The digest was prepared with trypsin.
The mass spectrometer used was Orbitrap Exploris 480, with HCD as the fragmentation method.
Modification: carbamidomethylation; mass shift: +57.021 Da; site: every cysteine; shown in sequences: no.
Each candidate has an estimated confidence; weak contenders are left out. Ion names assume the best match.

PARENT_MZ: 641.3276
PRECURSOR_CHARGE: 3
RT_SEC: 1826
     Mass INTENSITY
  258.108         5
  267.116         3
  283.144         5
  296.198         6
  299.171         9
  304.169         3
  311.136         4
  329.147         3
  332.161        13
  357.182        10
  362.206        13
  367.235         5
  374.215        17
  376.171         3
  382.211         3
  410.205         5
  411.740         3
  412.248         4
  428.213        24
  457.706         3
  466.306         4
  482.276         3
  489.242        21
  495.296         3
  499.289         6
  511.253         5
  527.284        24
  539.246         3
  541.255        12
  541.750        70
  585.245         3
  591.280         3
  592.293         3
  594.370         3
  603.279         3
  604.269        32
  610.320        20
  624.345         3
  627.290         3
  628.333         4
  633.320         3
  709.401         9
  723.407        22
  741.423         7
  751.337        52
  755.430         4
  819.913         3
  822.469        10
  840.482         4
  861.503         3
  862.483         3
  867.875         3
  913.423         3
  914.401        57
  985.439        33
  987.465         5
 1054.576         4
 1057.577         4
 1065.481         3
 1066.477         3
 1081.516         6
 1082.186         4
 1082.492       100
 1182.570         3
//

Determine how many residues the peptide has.
17 amino acid residues.

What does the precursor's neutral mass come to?
Neutral mass = 3 × (m/z − 1.00728) = 1920.961 Da.

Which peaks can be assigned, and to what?
1082.492 is y9+; 541.750 is y9++; 914.401 is y7+; 751.337 is y6+; 985.439 is y8+; 604.269 is y5+; 527.284 is b5+; 428.213 is b4+; 723.407 is b7-H2O+; 489.242 is y4+; 374.215 is y3+; 332.161 is int. PAY; 822.469 is b8-H2O+; 357.182 is b3+; 299.171 is int. QAV; 499.289 is a5+; 410.205 is b4-H2O+; 258.108 is int. EQ; 311.136 is int. EQA-H2O; 840.482 is b8+; 457.706 is y7++; 329.147 is int. EQA; 376.171 is y6++; 591.280 is y10++

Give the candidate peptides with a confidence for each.
VEQAVITVPAYFDDAQR (confidence 98%)

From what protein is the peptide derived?
Chaperone protein HscA homolog (hscA, Q1D2G2), residues 148 to 164.

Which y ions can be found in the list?
y3, y4, y5, y6, y7, y8, y9 and y10.